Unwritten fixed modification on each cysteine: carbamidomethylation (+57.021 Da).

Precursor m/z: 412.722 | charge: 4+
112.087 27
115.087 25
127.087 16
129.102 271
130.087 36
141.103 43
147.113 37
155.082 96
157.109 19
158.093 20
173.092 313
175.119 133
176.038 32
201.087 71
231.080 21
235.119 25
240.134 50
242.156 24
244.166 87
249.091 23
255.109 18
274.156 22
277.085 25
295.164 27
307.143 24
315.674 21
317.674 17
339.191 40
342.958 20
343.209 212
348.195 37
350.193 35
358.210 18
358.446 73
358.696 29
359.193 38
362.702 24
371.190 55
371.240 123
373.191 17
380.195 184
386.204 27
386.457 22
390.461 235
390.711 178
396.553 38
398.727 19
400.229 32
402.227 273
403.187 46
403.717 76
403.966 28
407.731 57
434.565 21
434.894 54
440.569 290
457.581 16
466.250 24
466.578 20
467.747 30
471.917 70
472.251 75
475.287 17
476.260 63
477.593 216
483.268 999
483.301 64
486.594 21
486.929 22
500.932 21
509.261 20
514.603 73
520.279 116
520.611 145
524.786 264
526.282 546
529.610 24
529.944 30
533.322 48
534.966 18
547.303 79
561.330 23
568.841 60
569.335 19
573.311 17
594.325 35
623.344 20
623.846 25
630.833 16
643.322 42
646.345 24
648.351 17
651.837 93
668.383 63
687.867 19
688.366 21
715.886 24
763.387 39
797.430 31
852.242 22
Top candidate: AEKDRPHEGTRPVR
Estimated confidence: 99%
Not ruled out: none in contention
Formula: C68H114N26O22
Intensity explained: 51%
Cleavages seen: 10 of 13
Protein match: Coronin-1A (CORO1A, P31146)
Location: 212-225
Taxon: Homo sapiens
Observed mass: 1646.859 Da
What each peak is: y1 at 175.119, y3 at 371.240, y6^2 at 343.209, y7^2 at 407.731, y8^2 at 476.260, y9^2 at 524.786, y9^3 at 350.193, y10^3 at 402.227, y11^3 at 440.569, y12^3 at 483.268, y12^4 at 362.702, y13^3 at 526.282, b2 at 201.087, y1-H2O at 157.109, y1-NH3 at 158.093, y6-NH3 at 668.383, y7-NH3 at 797.430, y7-H2O^2 at 398.727, y8-NH3^2 at 467.747, y10-NH3^2 at 594.325, y11-NH3^2 at 651.837, y12-NH3^2 at 715.886, a2 at 173.092, internal-PH at 235.119, internal-KDR at 400.229, imm R-NH3 at 112.087

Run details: Origin (species): Homo sapiens. Acquired with HCD fragmentation.